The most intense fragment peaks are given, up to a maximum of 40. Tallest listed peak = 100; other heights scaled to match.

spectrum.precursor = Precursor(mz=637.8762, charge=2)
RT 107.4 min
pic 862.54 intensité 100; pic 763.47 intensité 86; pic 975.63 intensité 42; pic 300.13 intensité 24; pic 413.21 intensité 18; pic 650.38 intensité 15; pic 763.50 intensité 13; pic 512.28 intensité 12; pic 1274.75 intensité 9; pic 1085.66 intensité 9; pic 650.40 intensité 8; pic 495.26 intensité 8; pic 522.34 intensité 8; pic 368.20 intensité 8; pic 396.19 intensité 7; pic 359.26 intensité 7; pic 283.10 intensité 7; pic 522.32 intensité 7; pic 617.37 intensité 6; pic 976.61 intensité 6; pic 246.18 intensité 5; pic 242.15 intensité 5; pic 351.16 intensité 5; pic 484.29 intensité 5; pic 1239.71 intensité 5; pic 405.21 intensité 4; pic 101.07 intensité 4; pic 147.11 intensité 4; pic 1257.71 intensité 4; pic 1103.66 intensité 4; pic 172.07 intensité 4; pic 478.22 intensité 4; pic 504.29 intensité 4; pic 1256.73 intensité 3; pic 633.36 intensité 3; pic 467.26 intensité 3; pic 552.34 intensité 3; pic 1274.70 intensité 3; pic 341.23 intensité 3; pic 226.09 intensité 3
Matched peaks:
147.11  y1 +K
246.18  y2 +V
359.26  y3 +L
522.32  y4 +Y
650.38  y5 +Q
763.47  y6 +I
862.54  y7 +V
975.63  y8 +L
1103.66  y9 +Q
552.34  y9^2
172.07  b2 +GN
300.13  b3 +Q
413.21  b4 +L
512.28  b5 +V
633.36  y5-17
283.10  b3-17
396.19  b4-17
495.26  b5-17
484.29  a5
242.15  int QL
405.21  int IQY
101.07  imm(Q)
Peptide candidates:
- GNQLVIQYLVK (0.99)
Elemental formula: C59H99N15O16 | Precursor error: -1.2 ppm | Explained intensity: 78% | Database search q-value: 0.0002 | Protein match: CUB domain-containing protein (D915_003906, A0A4E0RZV1) | Species: Fasciola hepatica

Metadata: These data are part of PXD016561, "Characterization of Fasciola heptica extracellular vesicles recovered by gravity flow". The sample material stems from Fasciola hepatica. Extracellular vesicles from 5 h adult worm excretory-secretory culture, concentrated by gravity flow dialysis (1000 kDa) and 0.2 µm filtered; in-solution trypsin digestion, C18 stage tip, nanoLC-ESI-MS/MS on Orbitrap Fusion, Mascot/Scaffold search. Sample conditions: material: extracellular vesicles from excretory-secretory products; time: adult stage, 5 h culture; extract: gravity flow dialysis isolation. enzyme=trypsin.